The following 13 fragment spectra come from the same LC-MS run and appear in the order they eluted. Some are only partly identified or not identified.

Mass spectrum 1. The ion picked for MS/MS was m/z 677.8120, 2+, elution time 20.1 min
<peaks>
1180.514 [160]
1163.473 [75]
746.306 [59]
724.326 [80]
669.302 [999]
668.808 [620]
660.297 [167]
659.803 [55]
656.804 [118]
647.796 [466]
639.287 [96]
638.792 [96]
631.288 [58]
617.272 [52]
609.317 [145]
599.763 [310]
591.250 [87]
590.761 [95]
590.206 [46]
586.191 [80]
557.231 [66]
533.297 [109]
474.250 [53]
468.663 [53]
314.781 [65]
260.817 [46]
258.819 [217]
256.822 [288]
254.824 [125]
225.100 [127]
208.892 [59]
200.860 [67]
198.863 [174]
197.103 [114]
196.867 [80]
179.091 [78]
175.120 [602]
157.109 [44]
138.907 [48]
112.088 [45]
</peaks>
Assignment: SHLRDEQYER plus a sodium ion in place of a proton (+21.982 Da), site not determined, probability 0.40; alternatively other, probability 0.60
Marked peaks: 175.120 y1, 617.272 y4, 746.306 y5, 225.100 b2, 609.317 b5, 1180.514 b9, 590.761 b9++, 157.109 y1-H2O, 1163.473 b9-NH3, 197.103 a2, 668.808 parent-H2O++, 669.302 parent-NH3++, 112.088 immonium R-NH3

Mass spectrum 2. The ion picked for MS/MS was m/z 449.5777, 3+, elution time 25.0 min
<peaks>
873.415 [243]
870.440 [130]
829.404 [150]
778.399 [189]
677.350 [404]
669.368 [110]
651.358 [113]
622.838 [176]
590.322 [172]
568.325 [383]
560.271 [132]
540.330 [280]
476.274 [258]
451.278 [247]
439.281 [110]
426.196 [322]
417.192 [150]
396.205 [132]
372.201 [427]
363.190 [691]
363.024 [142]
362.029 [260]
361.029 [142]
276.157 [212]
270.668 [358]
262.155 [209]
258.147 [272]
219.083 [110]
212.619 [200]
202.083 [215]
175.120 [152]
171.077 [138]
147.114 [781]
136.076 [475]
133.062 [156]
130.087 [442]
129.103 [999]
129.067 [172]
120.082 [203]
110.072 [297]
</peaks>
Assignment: TNRPVTSNISEK picked at isotope +1, probability 0.99
Marked peaks: 147.114 y1, 276.157 y2, 363.190 y3, 476.274 y4, 590.322 y5, 677.350 y6, 778.399 y7, 622.838 y11++, 372.201 b3, 568.325 b5, 669.368 b6, 870.440 b8, 129.103 y1-H2O, 130.087 y1-NH3, 258.147 y2-H2O, 651.358 b6-H2O, 540.330 a5, 202.083 int. SN

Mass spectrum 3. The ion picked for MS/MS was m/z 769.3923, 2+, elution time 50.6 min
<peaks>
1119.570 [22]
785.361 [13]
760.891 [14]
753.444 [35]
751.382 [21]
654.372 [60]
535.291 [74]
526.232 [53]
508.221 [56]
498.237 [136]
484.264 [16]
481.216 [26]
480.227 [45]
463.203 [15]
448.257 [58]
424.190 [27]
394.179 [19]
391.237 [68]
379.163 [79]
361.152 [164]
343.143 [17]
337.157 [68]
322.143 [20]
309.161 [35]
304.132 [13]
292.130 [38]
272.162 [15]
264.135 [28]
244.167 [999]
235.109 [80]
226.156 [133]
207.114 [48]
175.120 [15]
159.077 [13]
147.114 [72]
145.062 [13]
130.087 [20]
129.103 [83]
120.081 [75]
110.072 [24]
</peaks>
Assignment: SAIFDNHVGIAHTR, probability 0.65; alternatively other, probability 0.35
Marked peaks: 175.120 y1, 484.264 y4, 654.372 y6, 753.444 y7, 1119.570 y10, 159.077 b2, 272.162 b3, 785.361 b7, 244.167 a3, 760.891 parent-NH3++, 110.072 immonium H, 120.081 immonium F

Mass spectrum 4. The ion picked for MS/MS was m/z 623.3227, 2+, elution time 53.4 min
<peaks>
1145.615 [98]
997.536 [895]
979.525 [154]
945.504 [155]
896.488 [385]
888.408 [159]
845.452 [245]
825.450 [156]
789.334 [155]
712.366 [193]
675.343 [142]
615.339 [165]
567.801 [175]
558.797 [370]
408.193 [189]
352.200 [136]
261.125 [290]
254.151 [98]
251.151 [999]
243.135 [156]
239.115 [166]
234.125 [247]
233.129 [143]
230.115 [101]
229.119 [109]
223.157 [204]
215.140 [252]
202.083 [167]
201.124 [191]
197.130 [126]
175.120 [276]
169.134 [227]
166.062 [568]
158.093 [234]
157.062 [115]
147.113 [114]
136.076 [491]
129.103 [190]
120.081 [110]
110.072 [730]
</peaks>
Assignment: EIIVDTDEGPR picked at isotope +2, probability 0.50; alternatively other, probability 0.50
Marked peaks: 175.120 y1, 789.334 y7, 888.408 y8, 243.135 b2, 158.093 y1-NH3, 215.140 a2

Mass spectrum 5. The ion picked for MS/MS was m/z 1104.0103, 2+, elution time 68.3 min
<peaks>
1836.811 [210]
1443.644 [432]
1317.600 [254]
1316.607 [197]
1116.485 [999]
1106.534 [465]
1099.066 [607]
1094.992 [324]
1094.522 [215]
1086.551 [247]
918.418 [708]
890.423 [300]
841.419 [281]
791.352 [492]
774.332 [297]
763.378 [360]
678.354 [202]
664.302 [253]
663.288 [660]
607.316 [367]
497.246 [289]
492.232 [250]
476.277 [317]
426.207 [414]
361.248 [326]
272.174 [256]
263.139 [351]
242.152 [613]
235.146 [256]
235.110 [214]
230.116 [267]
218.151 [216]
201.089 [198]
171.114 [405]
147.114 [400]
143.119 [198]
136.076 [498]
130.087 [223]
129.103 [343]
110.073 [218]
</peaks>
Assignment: GLAEPTGHGFDAYVQGNC(cam)NAK picked at isotope +1, probability 0.99
Marked peaks: 147.114 y1, 218.151 y2, 492.232 y4, 663.288 y6, 791.352 y7, 890.423 y8, 1443.644 y13, 918.418 y17++, 171.114 b2, 242.152 b3, 763.378 b8, 1316.607 b13, 129.103 y1-H2O, 130.087 y1-NH3, 774.332 y7-NH3, 143.119 a2, 1094.992 parent-NH3++, 201.089 int. AE, 235.110 int. AY, 235.146 int. YV-CO, 263.139 int. YV, 110.073 immonium H, 136.076 immonium Y, 1317.600 b13 M+1

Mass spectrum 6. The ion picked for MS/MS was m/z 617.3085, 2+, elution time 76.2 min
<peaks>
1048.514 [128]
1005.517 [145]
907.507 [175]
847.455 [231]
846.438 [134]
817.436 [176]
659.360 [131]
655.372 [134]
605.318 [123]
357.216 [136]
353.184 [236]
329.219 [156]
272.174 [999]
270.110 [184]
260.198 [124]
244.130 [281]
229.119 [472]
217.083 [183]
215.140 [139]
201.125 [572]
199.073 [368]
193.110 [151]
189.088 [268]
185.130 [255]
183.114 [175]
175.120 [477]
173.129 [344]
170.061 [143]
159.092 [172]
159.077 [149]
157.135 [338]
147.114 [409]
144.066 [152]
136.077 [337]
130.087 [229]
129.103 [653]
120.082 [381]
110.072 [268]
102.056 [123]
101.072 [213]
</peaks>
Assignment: DTAQEVDDVLK picked at isotope +1, probability 0.85; alternatively other, probability 0.15
Marked peaks: 147.114 y1, 260.198 y2, 817.436 y7, 217.083 b2, 129.103 y1-H2O, 130.087 y1-NH3, 199.073 b2-H2O, 270.110 b3-H2O, 189.088 a2, 101.072 immonium Q, 102.056 immonium E

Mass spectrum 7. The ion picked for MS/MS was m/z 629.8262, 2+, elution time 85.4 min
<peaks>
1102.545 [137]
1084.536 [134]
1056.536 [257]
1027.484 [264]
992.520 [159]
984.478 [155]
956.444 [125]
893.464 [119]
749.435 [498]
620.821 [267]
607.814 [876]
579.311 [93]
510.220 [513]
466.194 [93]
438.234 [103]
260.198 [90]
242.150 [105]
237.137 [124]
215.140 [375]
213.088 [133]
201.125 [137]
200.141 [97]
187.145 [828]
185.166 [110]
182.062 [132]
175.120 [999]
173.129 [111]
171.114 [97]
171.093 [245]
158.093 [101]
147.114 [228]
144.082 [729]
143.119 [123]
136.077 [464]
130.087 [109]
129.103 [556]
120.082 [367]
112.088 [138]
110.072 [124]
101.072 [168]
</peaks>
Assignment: TLASDGIAGLYR with a sodium ion in place of a proton (+21.982 Da) (unlocalised), probability 0.25; alternatively other, probability 0.75
Marked peaks: 175.120 y1, 749.435 y7, 215.140 b2, 510.220 b5, 1084.536 b11, 158.093 y1-NH3, 956.444 y9-NH3, 1027.484 y10-NH3, 187.145 a2, 1056.536 a11, 620.821 parent-H2O++, 143.119 int. GI-CO, 171.114 int. GI, 242.150 int. GIA, 112.088 immonium R-NH3, 136.077 immonium Y

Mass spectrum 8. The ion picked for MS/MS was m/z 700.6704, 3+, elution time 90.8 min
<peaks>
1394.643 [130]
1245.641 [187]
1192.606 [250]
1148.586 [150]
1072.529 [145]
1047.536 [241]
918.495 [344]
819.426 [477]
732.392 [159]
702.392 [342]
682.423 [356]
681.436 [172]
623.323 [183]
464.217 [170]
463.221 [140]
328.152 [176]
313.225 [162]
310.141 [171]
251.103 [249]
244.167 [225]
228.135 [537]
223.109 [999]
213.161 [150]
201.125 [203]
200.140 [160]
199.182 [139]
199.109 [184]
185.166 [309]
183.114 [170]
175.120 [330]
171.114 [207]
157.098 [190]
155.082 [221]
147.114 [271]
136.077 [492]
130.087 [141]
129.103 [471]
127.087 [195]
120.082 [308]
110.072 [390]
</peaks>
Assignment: SYLNLNPEKYDLDEEEK picked at isotope +1, probability 0.50; alternatively other, probability 0.50
Marked peaks: 147.114 y1, 1394.643 y11, 251.103 b2, 129.103 y1-H2O, 130.087 y1-NH3, 223.109 a2, 136.077 immonium Y

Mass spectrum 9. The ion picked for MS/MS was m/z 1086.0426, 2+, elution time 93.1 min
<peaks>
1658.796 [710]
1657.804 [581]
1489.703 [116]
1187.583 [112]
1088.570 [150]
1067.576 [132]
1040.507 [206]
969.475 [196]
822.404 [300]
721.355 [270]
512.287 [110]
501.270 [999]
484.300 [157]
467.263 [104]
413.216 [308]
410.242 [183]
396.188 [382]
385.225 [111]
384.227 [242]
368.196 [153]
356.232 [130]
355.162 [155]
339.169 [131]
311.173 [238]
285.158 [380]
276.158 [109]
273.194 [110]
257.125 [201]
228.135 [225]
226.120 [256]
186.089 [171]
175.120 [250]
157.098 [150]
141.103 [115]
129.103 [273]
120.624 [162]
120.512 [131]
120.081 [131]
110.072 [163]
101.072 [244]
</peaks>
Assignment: VGVQGAPASNTFAFTGYPQEK picked at isotope +2, probability 0.98
Marked peaks: 276.158 y2, 501.270 y4, 721.355 y6, 822.404 y7, 969.475 y8, 1040.507 y9, 1187.583 y10, 1489.703 y13, 1657.804 y15, 157.098 b2, 384.227 b4, 512.287 b6, 129.103 a2, 356.232 a4, 186.089 int. QG, 226.120 int. PQ, 228.135 int. VQ, 257.125 int. QGA, 285.158 int. GVQ, 355.162 int. PQE, 101.072 immonium Q, 120.081 immonium F, 1658.796 y15 M+1

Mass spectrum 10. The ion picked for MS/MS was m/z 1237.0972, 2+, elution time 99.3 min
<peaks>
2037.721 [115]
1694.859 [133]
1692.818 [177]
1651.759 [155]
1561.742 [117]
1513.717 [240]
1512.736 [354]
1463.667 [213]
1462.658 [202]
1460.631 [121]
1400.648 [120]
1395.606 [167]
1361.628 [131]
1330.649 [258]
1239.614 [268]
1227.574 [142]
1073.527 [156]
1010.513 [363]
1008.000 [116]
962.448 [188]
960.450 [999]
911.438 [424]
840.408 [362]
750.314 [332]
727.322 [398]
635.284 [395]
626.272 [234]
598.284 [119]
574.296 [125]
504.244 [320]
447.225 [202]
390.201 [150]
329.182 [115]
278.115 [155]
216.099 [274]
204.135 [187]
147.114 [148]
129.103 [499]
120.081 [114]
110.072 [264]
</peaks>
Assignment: SQLC(cam)HTLAVTC(cam)QLPIDMGGGEGK picked at isotope +1, probability 0.99
Marked peaks: 147.114 y1, 204.135 y2, 390.201 y4, 447.225 y5, 504.244 y6, 635.284 y7, 750.314 y8, 960.450 y10, 1073.527 y11, 1361.628 y13, 1462.658 y14, 1561.742 y15, 216.099 b2, 329.182 b3, 626.272 b5, 727.322 b6, 840.408 b7, 911.438 b8, 1010.513 b9, 1512.736 b13, 129.103 y1-H2O, 110.072 immonium H, 1463.667 y14 M+1

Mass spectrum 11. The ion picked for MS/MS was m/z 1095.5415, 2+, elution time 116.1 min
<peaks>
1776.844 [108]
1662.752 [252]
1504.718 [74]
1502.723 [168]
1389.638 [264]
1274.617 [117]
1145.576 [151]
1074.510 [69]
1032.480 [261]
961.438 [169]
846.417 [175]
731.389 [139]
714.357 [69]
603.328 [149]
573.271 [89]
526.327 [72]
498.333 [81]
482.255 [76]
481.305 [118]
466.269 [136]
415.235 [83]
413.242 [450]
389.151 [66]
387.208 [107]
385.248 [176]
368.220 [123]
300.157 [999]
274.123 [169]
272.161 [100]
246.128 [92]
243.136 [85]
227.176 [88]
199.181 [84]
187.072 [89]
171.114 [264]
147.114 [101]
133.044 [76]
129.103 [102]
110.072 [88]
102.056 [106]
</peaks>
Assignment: IGELLC(cam)LDELADDQHGYVK picked at isotope +2, probability 0.99
Marked peaks: 147.114 y1, 466.269 y4, 603.328 y5, 731.389 y6, 846.417 y7, 961.438 y8, 1032.480 y9, 1145.576 y10, 1274.617 y11, 1389.638 y12, 1502.723 y13, 1662.752 y14, 171.114 b2, 300.157 b3, 413.242 b4, 526.327 b5, 129.103 y1-H2O, 714.357 y6-NH3, 272.161 a3, 385.248 a4, 498.333 a5, 187.072 int. GE, 199.181 int. LL-CO, 227.176 int. LL, 243.136 int. EL, 246.128 int. LC(cam)-CO, 274.123 int. LC(cam), 387.208 int. LLC(cam), 389.151 int. C(cam)LD, 102.056 immonium E, 110.072 immonium H, 133.044 immonium C(cam)

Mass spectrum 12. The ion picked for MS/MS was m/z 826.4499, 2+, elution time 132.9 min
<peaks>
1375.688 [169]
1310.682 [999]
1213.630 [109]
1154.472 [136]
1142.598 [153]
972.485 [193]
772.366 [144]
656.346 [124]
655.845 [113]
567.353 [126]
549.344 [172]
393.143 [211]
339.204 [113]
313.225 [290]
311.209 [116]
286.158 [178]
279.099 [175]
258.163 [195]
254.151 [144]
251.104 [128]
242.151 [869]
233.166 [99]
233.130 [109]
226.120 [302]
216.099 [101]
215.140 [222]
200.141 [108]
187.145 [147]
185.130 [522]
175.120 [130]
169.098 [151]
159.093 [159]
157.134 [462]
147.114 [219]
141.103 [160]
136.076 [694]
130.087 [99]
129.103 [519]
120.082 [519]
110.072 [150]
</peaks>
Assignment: AIGVPAGLSIFYASER picked at isotope +1, probability 0.99
Marked peaks: 175.120 y1, 772.366 y6, 972.485 y8, 1142.598 y10, 1213.630 y11, 1310.682 y12, 655.845 y12++, 185.130 b2, 242.151 b3, 157.134 a2, 141.103 int. PA-CO, 169.098 int. PA, 226.120 int. PAG, 254.151 int. GVP, 339.204 int. PAGL, 120.082 immonium F, 136.076 immonium Y, 656.346 y12++ M+1

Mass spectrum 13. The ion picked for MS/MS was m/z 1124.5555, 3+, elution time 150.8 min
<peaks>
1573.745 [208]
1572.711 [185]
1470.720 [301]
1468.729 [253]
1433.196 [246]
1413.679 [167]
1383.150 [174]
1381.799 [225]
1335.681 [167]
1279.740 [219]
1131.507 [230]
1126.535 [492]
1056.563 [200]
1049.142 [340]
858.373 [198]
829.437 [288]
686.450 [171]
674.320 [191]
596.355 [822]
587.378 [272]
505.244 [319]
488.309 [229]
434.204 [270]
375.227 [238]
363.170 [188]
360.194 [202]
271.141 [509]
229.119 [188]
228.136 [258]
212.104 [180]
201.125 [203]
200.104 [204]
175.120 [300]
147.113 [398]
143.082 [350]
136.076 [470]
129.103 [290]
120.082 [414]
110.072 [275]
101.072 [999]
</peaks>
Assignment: AAQYAVNC(cam)LFTQTHENPMSNEIYVVILDK picked at isotope +3, probability 0.30; alternatively AAQYAVNC(cam)LFTQTHENPMSN(deam)EIYVVILDK picked at isotope +2, probability 0.20; alternatively AAQYAVN(deam)C(cam)LFTQTHENPMSNEIYVVILDK picked at isotope +2, probability 0.20; alternatively AAQYAVNC(cam)LFTQTHEN(deam)PMSNEIYVVILDK picked at isotope +2, probability 0.15; alternatively other, probability 0.15
Either deamidation, or the instrument picked a heavier isotope.
Marked peaks (best match): 147.113 y1, 375.227 y3, 488.309 y4, 587.378 y5, 686.450 y6, 143.082 b2, 271.141 b3, 434.204 b4, 505.244 b5, 129.103 y1-H2O, 363.170 int. AQY, 101.072 immonium Q, 110.072 immonium H, 120.082 immonium F, 136.076 immonium Y

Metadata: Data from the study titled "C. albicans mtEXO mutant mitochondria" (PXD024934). Source species: Candida albicans. The proteins were cleaved with trypsin. MS/MS on LTQ Orbitrap Elite, fragmentation by HCD.